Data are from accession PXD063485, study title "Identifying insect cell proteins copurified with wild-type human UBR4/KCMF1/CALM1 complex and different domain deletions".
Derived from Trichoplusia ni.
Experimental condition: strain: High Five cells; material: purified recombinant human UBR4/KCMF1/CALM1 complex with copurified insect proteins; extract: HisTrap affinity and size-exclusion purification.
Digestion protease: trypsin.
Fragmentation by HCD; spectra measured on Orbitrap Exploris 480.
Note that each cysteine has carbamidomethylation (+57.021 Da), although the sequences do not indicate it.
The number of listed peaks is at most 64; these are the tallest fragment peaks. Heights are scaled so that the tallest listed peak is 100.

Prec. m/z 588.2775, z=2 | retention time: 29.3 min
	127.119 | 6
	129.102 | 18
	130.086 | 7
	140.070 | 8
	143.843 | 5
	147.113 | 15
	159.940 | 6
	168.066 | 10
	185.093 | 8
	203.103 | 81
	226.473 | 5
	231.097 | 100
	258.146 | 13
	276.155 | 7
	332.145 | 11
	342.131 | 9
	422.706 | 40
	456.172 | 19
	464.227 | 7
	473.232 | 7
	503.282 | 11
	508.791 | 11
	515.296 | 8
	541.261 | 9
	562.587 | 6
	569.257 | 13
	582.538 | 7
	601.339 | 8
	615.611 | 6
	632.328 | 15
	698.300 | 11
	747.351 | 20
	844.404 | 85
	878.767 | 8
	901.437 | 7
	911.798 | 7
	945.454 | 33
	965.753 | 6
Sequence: TETPDENIEK (0.99)
Error: +4.3 ppm
Backbone bonds with an ion: 7 of 9
Protein: Vacuolar protein sorting-associated protein 72 homolog (LOC113496967, A0A7E5VV77)
Position in protein: 273-282
Measured neutral mass: 1174.540 Da
Stretches of unproven order: T1-E2, N7-I8
Assigned peaks:
	127.119 | 6 unknown
	129.102 | 18 y1-H2O
	130.086 | 7 y1-NH3
	140.070 | 8 unknown
	143.843 | 5 unknown
	147.113 | 15 y1
	159.940 | 6 unknown
	168.066 | 10 unknown
	185.093 | 8 unknown
	203.103 | 81 a2
	226.473 | 5 unknown
	231.097 | 100 b2
	258.146 | 13 y2-H2O
	276.155 | 7 y2
	332.145 | 11 b3
	342.131 | 9 internal PDE
	422.706 | 40 y7(2+)
	456.172 | 19 internal PDEN
	464.227 | 7 y8-H2O(2+)
	473.232 | 7 y8(2+)
	503.282 | 11 y4
	508.791 | 11 unknown
	515.296 | 8 unknown
	541.261 | 9 unknown
	562.587 | 6 unknown
	569.257 | 13 internal PDENI
	582.538 | 7 unknown
	601.339 | 8 unknown
	615.611 | 6 unknown
	632.328 | 15 y5
	698.300 | 11 internal PDENIE
	747.351 | 20 y6
	844.404 | 85 y7
	878.767 | 8 unknown
	901.437 | 7 unknown
	911.798 | 7 unknown
	945.454 | 33 y8
	965.753 | 6 unknown